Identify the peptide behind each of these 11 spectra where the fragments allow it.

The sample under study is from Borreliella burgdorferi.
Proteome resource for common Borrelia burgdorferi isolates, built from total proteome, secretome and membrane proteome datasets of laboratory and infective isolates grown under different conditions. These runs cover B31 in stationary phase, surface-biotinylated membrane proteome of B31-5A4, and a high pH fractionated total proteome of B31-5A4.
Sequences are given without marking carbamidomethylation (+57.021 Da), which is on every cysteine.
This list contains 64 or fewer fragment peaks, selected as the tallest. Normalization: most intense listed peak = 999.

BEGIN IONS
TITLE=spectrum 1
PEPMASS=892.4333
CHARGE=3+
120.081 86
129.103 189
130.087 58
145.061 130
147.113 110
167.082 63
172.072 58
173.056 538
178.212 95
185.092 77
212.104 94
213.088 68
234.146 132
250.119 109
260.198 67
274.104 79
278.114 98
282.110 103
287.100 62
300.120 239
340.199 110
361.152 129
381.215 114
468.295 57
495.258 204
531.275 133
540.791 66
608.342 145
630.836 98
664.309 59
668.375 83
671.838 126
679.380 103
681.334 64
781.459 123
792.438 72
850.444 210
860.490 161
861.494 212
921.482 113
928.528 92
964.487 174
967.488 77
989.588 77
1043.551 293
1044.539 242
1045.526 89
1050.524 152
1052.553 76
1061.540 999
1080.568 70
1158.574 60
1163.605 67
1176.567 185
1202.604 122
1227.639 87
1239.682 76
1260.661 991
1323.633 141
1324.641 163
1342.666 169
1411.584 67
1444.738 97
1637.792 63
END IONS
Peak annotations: 147.11 is y1; 234.15 is y2; 381.22 is y3; 495.26 is y4; 608.34 is y5; 679.38 is y6; 850.44 is y8; 964.49 is y9; 1061.54 is y10; 531.28 is y10++; 1176.57 is y11; 1323.63 is y12; 1052.55 is y19++; 129.10 is y1-H2O; 130.09 is y1-NH3; 282.11 is int. PSD-H2O; 300.12 is int. PSD; 340.20 is int. PNK; 468.30 is int. PNKK; 668.38 is int. PNKKAE; 120.08 is immonium F; 1324.64 is y12 M+1
Best match: [Acetyl]-ETPSDPNKKAEIFDPNGNALNFSK
Certainty: 99%
Chemical formula: C117H179N31O41; Order not shown by the fragments: E1-D5, P6-I12, G17-N18

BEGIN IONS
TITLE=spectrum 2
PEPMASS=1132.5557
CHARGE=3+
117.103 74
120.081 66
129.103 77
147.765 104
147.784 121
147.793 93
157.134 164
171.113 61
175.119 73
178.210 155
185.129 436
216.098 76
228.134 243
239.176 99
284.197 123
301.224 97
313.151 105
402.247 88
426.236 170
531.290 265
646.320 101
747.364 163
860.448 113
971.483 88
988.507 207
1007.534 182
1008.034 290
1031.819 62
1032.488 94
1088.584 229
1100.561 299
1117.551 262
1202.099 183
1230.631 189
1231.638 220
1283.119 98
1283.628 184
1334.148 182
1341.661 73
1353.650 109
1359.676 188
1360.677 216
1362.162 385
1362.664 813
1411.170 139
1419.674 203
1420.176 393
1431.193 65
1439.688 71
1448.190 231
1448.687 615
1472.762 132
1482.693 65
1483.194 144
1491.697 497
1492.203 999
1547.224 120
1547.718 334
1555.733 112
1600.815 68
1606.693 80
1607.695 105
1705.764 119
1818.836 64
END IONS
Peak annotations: -
Best match: no confident match

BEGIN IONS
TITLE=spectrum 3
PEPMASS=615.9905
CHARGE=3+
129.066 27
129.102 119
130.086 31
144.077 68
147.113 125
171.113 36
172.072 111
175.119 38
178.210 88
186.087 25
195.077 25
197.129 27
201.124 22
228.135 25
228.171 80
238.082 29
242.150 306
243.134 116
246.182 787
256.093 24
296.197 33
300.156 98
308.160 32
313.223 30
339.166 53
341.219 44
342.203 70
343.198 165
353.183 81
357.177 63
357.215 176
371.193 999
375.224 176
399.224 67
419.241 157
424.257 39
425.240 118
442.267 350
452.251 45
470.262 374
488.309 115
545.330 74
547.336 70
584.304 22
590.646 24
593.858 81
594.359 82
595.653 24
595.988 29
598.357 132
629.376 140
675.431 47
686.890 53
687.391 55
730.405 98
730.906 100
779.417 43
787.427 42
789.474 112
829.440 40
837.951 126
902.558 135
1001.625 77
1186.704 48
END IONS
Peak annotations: 175.12 is y1; 419.24 is y3; 547.34 is y4; 675.43 is y5; 789.47 is y6; 902.56 is y7; 1001.63 is y8; 1186.70 is y10; 593.86 is y10++; 629.38 is y11++; 686.89 is y12++; 730.41 is y13++; 787.43 is y14++; 837.95 is y15++; 829.44 is y15-NH3++; 594.36 is y10++ M+1; 687.39 is y12++ M+1; 730.91 is y13++ M+1
Best match: [Acetyl]-QTNSDAGQVINKKPFR with an M+1 precursor
Certainty: 80%
Alternatives: [Acetyl]-Q[Deamidated]TNSDAGQVINKKPFR - 5%
A deamidated peptide is hard to tell from a heavier isotope of the unmodified one.

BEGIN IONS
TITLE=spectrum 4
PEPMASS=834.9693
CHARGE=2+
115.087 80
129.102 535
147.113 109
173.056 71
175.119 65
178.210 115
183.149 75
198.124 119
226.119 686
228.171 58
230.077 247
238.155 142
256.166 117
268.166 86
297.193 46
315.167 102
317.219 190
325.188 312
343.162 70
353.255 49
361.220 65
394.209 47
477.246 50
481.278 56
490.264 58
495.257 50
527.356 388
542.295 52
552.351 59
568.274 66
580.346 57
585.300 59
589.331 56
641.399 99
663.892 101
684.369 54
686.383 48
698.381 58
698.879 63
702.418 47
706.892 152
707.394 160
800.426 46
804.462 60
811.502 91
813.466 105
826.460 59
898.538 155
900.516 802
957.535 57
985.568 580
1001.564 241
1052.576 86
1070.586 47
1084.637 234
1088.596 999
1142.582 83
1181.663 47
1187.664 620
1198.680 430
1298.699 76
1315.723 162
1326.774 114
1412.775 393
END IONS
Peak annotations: 147.11 is y1; 317.22 is y3; 527.36 is y5; 641.40 is y6; 811.50 is y8; 898.54 is y9; 985.57 is y10; 1084.64 is y11; 1198.68 is y12; 1326.77 is y13; 663.89 is y13++; 129.10 is y1-H2O; 1181.66 is y12-NH3; 268.17 is int. PIG; 325.19 is int. INP
Best match: [Acetyl]-EGLKNVSSGINPIGIK with an M+1 precursor
Certainty: 90%
Chemical formula: C73H126N20O24; Order not shown by the fragments: E1-L3, G9-I10, P12-I13, G14-I15

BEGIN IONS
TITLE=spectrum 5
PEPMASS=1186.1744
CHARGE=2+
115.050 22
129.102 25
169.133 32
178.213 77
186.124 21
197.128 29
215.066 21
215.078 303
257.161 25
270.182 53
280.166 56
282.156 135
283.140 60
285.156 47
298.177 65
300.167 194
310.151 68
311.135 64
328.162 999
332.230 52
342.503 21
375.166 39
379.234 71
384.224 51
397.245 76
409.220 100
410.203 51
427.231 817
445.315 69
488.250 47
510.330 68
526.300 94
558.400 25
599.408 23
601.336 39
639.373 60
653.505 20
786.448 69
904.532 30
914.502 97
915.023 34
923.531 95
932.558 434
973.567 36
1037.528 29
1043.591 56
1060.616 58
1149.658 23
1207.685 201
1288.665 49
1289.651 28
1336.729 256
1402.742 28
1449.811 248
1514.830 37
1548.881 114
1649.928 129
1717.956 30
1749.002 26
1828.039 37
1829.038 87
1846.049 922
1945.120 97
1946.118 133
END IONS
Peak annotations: 332.23 is y3; 445.32 is y4; 558.40 is y5; 932.56 is y8; 1060.62 is y9; 1207.69 is y10; 1336.73 is y11; 1449.81 is y12; 1548.88 is y13; 1649.93 is y14; 1749.00 is y15; 1846.05 is y16; 923.53 is y16++; 1945.12 is y17; 215.07 is b2; 129.10 is y1-H2O; 1043.59 is y9-NH3; 1828.04 is y16-H2O; 1829.04 is y16-NH3; 915.02 is y16-NH3++; 169.13 is int. VP-CO; 186.12 is int. GK; 197.13 is int. VP; 270.18 is int. GIV; 280.17 is int. PVT-H2O; 298.18 is int. PVT; 375.17 is int. PNY; 397.25 is int. VPVT; 488.25 is int. PNYI; 510.33 is int. PVTVI; 601.34 is int. PNYII; 639.37 is int. PVTVIE; 1946.12 is y17 M+1
Best match: [Acetyl]-N[Deamidated]GIVVPVTVIEFQPNYIIGKK
Certainty: 90%
Chemical formula: C112H179N25O31; Order not shown by the fragments: N1-G2, I3-V4, P14-Y16, G19-K21

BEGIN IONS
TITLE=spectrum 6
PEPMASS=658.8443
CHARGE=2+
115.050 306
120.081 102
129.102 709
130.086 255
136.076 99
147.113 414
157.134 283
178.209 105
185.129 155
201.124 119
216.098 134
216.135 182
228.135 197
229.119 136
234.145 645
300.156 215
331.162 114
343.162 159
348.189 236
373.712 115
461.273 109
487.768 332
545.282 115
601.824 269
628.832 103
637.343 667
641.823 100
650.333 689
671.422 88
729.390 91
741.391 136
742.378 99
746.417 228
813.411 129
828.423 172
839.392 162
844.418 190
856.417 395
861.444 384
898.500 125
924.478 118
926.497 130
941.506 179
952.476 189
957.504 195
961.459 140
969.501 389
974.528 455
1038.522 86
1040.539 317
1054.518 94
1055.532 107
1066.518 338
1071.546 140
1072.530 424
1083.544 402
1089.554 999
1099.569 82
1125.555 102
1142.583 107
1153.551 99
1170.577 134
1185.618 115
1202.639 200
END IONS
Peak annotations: 147.11 is y1; 234.15 is y2; 348.19 is y3; 461.27 is y4; 746.42 is y6; 373.71 is y6++; 861.44 is y7; 974.53 is y8; 487.77 is y8++; 1089.55 is y9; 545.28 is y9++; 1202.64 is y10; 601.82 is y10++; 129.10 is y1-H2O; 130.09 is y1-NH3; 216.14 is y2-H2O; 331.16 is y3-NH3; 729.39 is y6-NH3; 844.42 is y7-NH3; 957.50 is y8-NH3; 1071.55 is y9-H2O; 1072.53 is y9-NH3; 1185.62 is y10-NH3; 201.12 is int. LD-CO; 228.14 is int. LN; 229.12 is int. LD
Best match: [Acetyl]-ALDLDRELNSK with an M+1 precursor
Certainty: 90%
Chemical formula: C55H94N16O21; Order not shown by the fragments: R6-E7

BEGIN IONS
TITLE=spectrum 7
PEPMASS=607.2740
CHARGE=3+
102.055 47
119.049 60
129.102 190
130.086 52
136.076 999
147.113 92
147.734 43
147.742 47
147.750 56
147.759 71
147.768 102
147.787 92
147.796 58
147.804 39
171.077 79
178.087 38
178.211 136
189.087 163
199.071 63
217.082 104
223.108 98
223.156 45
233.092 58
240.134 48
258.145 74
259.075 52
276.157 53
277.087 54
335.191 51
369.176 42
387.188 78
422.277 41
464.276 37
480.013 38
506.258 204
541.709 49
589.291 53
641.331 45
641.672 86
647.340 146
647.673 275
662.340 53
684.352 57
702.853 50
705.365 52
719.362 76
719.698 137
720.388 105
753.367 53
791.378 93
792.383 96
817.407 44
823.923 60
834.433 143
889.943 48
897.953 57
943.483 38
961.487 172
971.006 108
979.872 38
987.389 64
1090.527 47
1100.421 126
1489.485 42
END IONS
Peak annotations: -
Best match: unassigned

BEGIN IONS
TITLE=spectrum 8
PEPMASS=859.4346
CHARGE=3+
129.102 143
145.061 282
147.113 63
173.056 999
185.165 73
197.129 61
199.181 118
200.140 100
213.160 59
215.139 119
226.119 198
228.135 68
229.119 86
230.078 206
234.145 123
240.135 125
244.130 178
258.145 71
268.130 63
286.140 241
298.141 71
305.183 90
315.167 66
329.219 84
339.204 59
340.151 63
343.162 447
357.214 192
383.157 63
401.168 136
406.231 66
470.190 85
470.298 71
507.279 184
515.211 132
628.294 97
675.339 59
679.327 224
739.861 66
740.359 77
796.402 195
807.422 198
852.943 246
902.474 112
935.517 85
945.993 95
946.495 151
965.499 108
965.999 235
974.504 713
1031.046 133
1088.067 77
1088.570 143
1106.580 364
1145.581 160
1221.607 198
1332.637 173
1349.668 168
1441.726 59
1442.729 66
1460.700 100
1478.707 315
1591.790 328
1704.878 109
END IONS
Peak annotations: -
Best match: no peptide assigned

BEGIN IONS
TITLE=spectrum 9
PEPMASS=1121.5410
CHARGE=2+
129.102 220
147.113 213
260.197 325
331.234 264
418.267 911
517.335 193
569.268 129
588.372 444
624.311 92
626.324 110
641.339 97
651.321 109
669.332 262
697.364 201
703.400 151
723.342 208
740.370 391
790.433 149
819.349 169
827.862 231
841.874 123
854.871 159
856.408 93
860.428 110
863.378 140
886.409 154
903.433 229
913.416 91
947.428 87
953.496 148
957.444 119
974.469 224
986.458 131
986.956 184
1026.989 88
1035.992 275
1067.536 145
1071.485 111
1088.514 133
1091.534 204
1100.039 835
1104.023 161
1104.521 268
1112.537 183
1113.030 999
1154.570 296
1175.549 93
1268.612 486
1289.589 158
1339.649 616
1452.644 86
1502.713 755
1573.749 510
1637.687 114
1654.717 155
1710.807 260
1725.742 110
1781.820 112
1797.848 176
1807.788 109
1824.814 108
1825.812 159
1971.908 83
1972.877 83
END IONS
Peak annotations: -
Best match: no confident match

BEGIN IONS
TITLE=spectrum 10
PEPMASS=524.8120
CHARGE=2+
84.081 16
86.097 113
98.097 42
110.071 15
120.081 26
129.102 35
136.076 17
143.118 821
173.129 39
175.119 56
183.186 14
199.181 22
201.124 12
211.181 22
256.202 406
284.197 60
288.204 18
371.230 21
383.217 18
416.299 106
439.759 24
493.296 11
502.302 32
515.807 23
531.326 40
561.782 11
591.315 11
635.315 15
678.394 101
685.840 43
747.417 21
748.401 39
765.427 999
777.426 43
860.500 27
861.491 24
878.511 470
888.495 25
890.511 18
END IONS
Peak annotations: 175.12 is y1; 678.39 is y5; 765.43 is y6; 383.22 is y6++; 878.51 is y7; 439.76 is y7++; 284.20 is b2; 371.23 is b3; 747.42 is y6-H2O; 748.40 is y6-NH3; 860.50 is y7-H2O; 861.49 is y7-NH3; 143.12 is a1; 256.20 is a2; 515.81 is parent-H2O++; 173.13 is int. LS-CO; 201.12 is int. LS; 84.08 is immonium K-NH3; 86.10 is immonium L/I; 120.08 is immonium F
Best match: [Acetyl]-KLSIFKN[Deamidated]R
Certainty: 95%
Chemical formula: C48H81N13O13; Order not shown by the fragments: I4-N7

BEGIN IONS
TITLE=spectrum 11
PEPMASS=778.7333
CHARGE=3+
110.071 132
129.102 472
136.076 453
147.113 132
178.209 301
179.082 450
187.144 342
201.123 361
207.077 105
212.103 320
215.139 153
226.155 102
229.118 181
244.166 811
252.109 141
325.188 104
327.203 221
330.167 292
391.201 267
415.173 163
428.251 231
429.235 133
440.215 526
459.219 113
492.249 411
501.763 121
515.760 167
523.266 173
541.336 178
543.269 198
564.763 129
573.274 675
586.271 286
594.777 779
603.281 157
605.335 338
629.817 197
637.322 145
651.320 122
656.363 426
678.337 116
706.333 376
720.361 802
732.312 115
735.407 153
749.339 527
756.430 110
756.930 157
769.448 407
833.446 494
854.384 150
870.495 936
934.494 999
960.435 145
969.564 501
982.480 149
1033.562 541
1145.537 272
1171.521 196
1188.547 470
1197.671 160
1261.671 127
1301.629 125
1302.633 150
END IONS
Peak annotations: 147.11 is y1; 244.17 is y2; 391.20 is y3; 492.25 is y4; 605.34 is y5; 720.36 is y6; 833.45 is y7; 934.49 is y8; 1033.56 is y9; 1261.67 is y11; 586.27 is b4; 749.34 is b5; 960.44 is b7; 1188.55 is b9; 594.78 is b9++; 1301.63 is b10; 651.32 is b10++; 129.10 is y1-H2O; 226.16 is y2-H2O; 327.20 is y3-CH4SO; 428.25 is y4-CH4SO; 541.34 is y5-CH4SO; 656.36 is y6-CH4SO; 769.45 is y7-CH4SO; 870.50 is y8-CH4SO; 969.56 is y9-CH4SO; 1197.67 is y11-CH4SO; 732.31 is b5-NH3; 415.17 is b6-NH3++; 1171.52 is b9-NH3; 187.14 is int. TL-CO; 201.12 is int. VT; 212.10 is int. PN; 215.14 is int. TL; 229.12 is int. ID; 325.19 is int. PNI; 330.17 is int. TLD; 429.24 is int. DIVT; 440.22 is int. PNID; 110.07 is immonium H; 136.08 is immonium Y; 1302.63 is b10 M+1
Best match: [Acetyl]-YKN[Deamidated]HYPNIDIVTLDITM[Oxidation]PK
Certainty: 90%
Chemical formula: C106H164N24O33S; Order not shown by the fragments: Y1-H4, P6-N7